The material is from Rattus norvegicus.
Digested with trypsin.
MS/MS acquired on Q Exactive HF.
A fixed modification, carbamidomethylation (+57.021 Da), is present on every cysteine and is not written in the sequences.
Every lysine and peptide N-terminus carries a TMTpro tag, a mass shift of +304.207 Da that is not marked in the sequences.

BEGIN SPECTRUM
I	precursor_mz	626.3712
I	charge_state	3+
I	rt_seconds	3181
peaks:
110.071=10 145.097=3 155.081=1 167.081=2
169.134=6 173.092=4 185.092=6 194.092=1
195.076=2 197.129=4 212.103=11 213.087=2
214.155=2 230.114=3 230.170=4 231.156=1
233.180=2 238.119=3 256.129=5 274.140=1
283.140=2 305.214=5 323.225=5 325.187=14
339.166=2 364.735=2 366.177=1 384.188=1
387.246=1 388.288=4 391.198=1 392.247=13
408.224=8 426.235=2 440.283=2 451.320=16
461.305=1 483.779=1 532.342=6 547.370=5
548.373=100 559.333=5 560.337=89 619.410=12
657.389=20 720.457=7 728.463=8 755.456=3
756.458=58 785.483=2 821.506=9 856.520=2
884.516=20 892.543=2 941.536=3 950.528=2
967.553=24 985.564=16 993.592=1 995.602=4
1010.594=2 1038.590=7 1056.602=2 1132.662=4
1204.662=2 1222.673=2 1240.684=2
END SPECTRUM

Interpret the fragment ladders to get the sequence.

Since the precursor at m/z 626.3712 has charge 3+, its neutral mass is 1876.092 Da.

Stepping through the y ions from the C-terminus, beginning from water plus a proton (19.018):
y1 451.320: +432.302 = K(+304.21)
y2 548.373: +97.053 = P
y3 619.410: +71.037 = A
y4 720.457: +101.047 = T
y5 821.506: +101.049 = T
y6 892.543: +71.037 = A
y7 993.592: +101.049 = T
Last y -> MH+ (whole peptide): 883.51 = a gap, not read here

b ladder (N-terminus first), start = proton (1.007):
b1 392.247: +391.240 = S with the terminal +304.21
b3 560.337: +168.090 = possibly A + P (order not shown)
b4 657.389: +97.052 = P
b5 756.458: +99.069 = V
b6 884.516: +128.058 = Q
b7 985.564: +101.048 = T
b8 1056.602: +71.038 = A

From these steps alone: S[168.090]PVQTATTAPK.

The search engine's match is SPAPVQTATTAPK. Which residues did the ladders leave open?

168.090 Da is PA, whose residues add up to 168.090.
Peptide mass: 1876.092 Da (calculated).

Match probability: 0.99
Peak annotations: 451.320 -> y1, 548.373 -> y2, 619.410 -> y3, 720.457 -> y4, 821.506 -> y5, 892.543 -> y6, 993.592 -> y7, 392.247 -> b1, 560.337 -> b3, 657.389 -> b4, 756.458 -> b5, 884.516 -> b6, 985.564 -> b7, 1056.602 -> b8, 967.553 -> b7-H2O, 1038.590 -> b8-H2O, 1240.684 -> b10-H2O, 461.305 -> a2, 532.342 -> a3, 728.463 -> a5, 856.520 -> a6, 145.097 -> internal TA-CO, 155.081 -> internal TA-H2O, 169.134 -> internal PV-CO, 173.092 -> internal TA, 197.129 -> internal PV, 212.103 -> internal QT-H2O, 230.114 -> internal QT, 256.129 -> internal TAT-H2O, 274.140 -> internal TAT, 325.187 -> internal PVQ, 426.235 -> internal PVQT, 305.214 -> cleaved tag